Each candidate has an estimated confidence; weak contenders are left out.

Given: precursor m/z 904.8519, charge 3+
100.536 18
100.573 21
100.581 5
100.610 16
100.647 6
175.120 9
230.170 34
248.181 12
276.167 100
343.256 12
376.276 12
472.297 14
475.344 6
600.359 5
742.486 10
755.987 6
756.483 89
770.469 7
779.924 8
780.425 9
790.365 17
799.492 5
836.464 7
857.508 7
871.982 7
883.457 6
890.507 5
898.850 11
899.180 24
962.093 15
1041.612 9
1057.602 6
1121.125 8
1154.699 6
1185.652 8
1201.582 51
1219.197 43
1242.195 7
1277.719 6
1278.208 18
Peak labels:
m/z 175.120: y1
m/z 276.167: y2
m/z 790.365: y7
m/z 1201.582: y11
m/z 779.924: y12++
m/z 836.464: y13++
m/z 871.982: y14++
m/z 1121.125: y20++
m/z 1185.652: y21++
m/z 343.256: b1
m/z 472.297: b2
m/z 600.359: b4
m/z 770.469: b6
m/z 857.508: b7
m/z 1041.612: b9
m/z 1154.699: b10
m/z 756.483: b11++
m/z 962.093: b15++
m/z 1219.197: b20++
m/z 898.850: parent-H2O+++
m/z 899.180: parent-NH3+++
m/z 230.170: intact tag
m/z 780.425: y12++ isotope
Potential peptides:
#1 [+229.1629]-LEGAGLSLALK[+229.1629]PSNLPSSQDTR - very high
Modifications: a TMT 6/10/11-plex tag on the N-terminus and a TMT 6/10/11-plex tag on K11
Monoisotopic mass: 2711.5223 Da
Backbone bonds with an ion: 12 of 21
Measured neutral mass: 2711.534 Da
Stretches of unproven order: G3-A4, G5-L6, P12-L15, P16-D20

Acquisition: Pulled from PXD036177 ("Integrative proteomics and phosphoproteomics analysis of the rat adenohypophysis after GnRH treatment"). organism=Rattus norvegicus. Conditions of this sample: material: adenohypophysis; multiplexed conditions: negative control and GnRH (gonadorelin) treated. Protease: trypsin. Which instrument and fragmentation? Q Exactive HF and HCD.